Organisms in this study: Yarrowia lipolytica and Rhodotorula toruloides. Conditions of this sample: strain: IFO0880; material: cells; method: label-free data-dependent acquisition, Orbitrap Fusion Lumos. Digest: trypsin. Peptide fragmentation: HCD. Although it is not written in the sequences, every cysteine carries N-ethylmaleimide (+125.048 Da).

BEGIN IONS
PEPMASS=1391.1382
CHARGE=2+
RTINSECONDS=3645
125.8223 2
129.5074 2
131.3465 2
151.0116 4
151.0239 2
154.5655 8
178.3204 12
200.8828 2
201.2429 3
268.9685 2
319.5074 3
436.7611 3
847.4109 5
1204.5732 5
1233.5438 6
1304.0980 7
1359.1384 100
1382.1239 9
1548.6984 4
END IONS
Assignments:
m/z 847.4109: y8
m/z 1204.5732: y12
m/z 1548.6984: y15 +NMV
m/z 1304.0980: y24++
m/z 1233.5438: b11
m/z 1359.1384: prec-CH4SO++
m/z 1382.1239: prec-H2O++
Peptide: SSPM[+15.9949]GELFRPDNMVAAQSSAGNNWAK (prob. 60%); or other (prob. 40%)